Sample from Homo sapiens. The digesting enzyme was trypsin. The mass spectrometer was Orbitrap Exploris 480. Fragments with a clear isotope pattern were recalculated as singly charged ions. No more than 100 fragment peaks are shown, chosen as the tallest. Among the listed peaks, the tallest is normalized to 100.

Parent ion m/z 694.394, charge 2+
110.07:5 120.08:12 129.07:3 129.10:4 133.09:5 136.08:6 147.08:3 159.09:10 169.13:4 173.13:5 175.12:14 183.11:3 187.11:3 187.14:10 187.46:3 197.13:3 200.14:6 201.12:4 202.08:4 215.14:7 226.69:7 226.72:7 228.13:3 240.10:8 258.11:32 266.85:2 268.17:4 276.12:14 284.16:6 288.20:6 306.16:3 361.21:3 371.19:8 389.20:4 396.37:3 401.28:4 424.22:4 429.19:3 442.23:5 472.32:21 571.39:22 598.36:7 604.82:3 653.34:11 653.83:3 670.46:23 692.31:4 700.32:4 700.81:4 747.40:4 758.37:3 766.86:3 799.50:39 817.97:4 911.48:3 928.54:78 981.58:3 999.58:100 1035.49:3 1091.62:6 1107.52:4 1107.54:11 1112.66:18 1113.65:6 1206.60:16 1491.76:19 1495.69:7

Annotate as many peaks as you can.
ion	m/z
a2	147.08
y1	175.12
int(TL-CO)	187.14
int(TL-H2O)	197.13
int(TL)	215.14
b3-H2O	258.11
b3	276.12
y2	288.20
a4	361.21
b4-H2O	371.19
b4	389.20
y3	401.28
b5-H2O	442.23
y4	472.32
y5	571.39
y11-H2O 2+	598.36
y6	670.46
y7	799.50
y8	928.54
y9	999.58
y10	1112.66

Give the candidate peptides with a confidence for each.
SSTLAEEVVALLR
Posterior probability: 0.99

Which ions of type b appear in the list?
b3 and b4.

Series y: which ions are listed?
y1, y2, y3, y4, y5, y6, y7, y8, y9 and y10.

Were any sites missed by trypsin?
Zero.

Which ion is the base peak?
Ion: y9. m/z: 999.58. Corresponds to the last 9 residues (AEEVVALLR), charge 1+.